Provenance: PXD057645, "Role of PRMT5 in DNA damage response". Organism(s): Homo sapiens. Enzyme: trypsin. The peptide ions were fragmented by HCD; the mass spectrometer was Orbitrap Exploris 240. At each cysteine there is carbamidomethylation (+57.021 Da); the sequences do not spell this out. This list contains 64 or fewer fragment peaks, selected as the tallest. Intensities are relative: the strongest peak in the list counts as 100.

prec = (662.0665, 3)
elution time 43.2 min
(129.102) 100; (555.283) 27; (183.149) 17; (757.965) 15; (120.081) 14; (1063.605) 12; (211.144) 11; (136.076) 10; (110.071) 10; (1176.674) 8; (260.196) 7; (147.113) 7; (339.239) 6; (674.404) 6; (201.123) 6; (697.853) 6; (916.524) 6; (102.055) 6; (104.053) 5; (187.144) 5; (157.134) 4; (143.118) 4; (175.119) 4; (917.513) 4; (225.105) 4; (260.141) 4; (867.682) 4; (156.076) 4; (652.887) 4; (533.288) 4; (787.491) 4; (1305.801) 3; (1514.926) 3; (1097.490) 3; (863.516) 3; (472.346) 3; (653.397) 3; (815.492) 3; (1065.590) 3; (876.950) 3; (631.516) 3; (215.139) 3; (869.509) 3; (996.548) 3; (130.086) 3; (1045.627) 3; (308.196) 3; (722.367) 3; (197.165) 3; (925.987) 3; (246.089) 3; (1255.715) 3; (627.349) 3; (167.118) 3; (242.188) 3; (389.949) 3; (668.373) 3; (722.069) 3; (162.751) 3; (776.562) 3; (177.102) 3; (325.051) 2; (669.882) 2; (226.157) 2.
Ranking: {"KMPLPLKLFEISDIVIK": "99%"}
Explained intensity: 51% | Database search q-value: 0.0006 | Measured neutral mass: 1983.178 Da | Order not shown by the fragments: K1-M2, P3-L4, P5-L6, S12-D13, I14-V15
Peak labels:
(129.102) 100 y1-H2O; (555.283) 27 ?; (183.149) 17 ?; (757.965) 15 y13 2+; (120.081) 14 Imm-F; (1063.605) 12 y9; (211.144) 11 ?; (136.076) 10 ?; (110.071) 10 ?; (1176.674) 8 y10; (260.196) 7 y2; (147.113) 7 y1; (339.239) 6 internal-PLK; (674.404) 6 y6; (201.123) 6 ?; (697.853) 6 ?; (916.524) 6 y8; (102.055) 6 Imm-E; (104.053) 5 Imm-M; (187.144) 5 ?; (157.134) 4 ?; (143.118) 4 ?; (175.119) 4 ?; (917.513) 4 ?; (225.105) 4 ?; (260.141) 4 b2; (867.682) 4 ?; (156.076) 4 ?; (652.887) 4 y11 2+; (533.288) 4 ?; (787.491) 4 y7; (1305.801) 3 ?; (1514.926) 3 y13; (1097.490) 3 ?; (863.516) 3 ?; (472.346) 3 y4; (653.397) 3 ?; (815.492) 3 ?; (1065.590) 3 ?; (876.950) 3 ?; (631.516) 3 ?; (215.139) 3 ?; (869.509) 3 ?; (996.548) 3 ?; (130.086) 3 y1-NH3; (1045.627) 3 ?; (308.196) 3 internal-PLP; (722.367) 3 ?; (197.165) 3 ?; (925.987) 3 ?; (246.089) 3 ?; (1255.715) 3 ?; (627.349) 3 ?; (167.118) 3 ?; (242.188) 3 ?; (389.949) 3 ?; (668.373) 3 ?; (722.069) 3 ?; (162.751) 3 ?; (776.562) 3 ?; (177.102) 3 ?; (325.051) 2 ?; (669.882) 2 ?; (226.157) 2 ?.